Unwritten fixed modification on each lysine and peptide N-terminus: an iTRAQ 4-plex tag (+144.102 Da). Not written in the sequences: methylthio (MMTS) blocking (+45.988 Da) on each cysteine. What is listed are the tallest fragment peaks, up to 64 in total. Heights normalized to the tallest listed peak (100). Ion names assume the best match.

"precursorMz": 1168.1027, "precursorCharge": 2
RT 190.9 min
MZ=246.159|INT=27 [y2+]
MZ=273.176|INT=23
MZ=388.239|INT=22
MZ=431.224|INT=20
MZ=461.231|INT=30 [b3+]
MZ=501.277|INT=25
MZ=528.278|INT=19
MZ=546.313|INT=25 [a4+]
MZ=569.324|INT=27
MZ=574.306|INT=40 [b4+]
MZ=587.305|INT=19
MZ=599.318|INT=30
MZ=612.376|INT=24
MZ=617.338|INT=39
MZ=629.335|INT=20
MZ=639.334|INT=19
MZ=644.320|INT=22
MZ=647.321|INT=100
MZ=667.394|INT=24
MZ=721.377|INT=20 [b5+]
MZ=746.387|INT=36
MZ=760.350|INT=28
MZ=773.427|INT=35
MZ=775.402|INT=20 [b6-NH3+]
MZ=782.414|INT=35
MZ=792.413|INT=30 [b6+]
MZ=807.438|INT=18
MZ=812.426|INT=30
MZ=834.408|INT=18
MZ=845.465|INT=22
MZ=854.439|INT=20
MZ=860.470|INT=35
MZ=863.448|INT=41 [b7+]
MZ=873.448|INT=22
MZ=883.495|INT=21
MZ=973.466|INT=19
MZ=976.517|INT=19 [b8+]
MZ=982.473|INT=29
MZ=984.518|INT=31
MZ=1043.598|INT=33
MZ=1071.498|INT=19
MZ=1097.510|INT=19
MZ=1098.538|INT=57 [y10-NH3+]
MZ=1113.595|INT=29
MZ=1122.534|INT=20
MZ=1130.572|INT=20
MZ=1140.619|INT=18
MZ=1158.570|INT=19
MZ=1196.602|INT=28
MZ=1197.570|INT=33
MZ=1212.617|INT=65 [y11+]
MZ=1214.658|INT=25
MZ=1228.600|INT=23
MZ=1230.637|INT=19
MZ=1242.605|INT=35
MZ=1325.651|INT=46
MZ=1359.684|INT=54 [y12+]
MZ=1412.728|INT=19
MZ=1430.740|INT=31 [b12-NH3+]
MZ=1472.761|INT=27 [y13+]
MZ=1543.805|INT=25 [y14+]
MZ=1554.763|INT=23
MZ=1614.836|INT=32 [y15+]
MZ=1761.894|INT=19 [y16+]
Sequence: QMGLFAALFPQVDALLDDAR
Probability correct: 0.90
Modifications: only the fixed ones | Mass error: -10.9 ppm | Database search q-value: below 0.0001 | Species: Acidithiobacillus ferrooxidans | Stretches of unproven order: Q1-G3, P10-D18, A19-R20

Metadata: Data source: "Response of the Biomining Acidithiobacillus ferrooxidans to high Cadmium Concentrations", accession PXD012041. Origin (species): Acidithiobacillus ferrooxidans ATCC 53993. Sample conditions: strain: ATCC 53993; material: cells; itraq mix: control (114), adapted to 100 mM CdSO4 (115), 60 min shock in 75 mM CdSO4 (116). Protein digestion was performed with trypsin. The instrument used was TripleTOF 5600.